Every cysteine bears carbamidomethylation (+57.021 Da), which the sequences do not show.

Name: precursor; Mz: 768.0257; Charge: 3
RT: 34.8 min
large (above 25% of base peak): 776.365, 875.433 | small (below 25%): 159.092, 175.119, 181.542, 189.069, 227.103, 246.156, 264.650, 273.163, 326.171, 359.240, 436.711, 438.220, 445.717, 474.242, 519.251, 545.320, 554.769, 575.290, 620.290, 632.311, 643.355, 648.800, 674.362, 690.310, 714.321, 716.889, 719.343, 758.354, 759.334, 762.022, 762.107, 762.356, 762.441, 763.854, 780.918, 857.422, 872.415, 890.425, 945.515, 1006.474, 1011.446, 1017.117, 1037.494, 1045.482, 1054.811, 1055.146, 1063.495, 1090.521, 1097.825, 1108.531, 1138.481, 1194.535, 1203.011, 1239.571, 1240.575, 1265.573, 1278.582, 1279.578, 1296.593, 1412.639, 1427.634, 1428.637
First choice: PEVSYNSIFAMGMVGSGTNNAR (prob. 0.99)
Formula: C97H152N28O33S2; Calculated mass: 2301.0518 Da; Intensity explained: 67%; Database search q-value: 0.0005; From protein: 26S proteasome non-ATPase regulatory subunit 2 (PSMD2, Q13200); Residues: 719-740; Organism: Homo sapiens; Measured neutral mass: 2301.055 Da; Order not shown by the fragments: P1-E2, S4-N6, S7-I8
Peaks accounted for: 175.119 y1 | 246.156 y2 | 474.242 y4 | 575.290 y5 | 632.311 y6 | 719.343 y7 | 776.365 y8 | 875.433 y9 | 438.220 y9++ | 1006.474 y10 | 1063.495 y11 | 1194.535 y12 | 1265.573 y13 | 1412.639 y14 | 227.103 b2 | 326.171 b3 | 690.310 b6 | 890.425 b8 | 1037.494 b9 | 1108.531 b10 | 1239.571 b11 | 1296.593 b12 | 1427.634 b13 | 758.354 y8-H2O | 857.422 y9-H2O | 1045.482 y11-H2O | 759.334 b7-H2O | 872.415 b8-H2O | 1090.521 b10-H2O | 1278.582 b12-H2O | 1279.578 b12-NH3 | 762.022 parent-H2O+++ | 762.356 parent-NH3+++ | 189.069 int. MG | 1240.575 b11 M+1 | 1428.637 b13 M+1

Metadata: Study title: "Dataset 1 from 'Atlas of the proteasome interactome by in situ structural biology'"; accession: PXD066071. Sample: Homo sapiens. Experimental condition: treatment: in situ SDA crosslinking with UV; fraction: SEC fraction 6. The enzyme used for digestion was trypsin. Data acquired on Orbitrap Eclipse.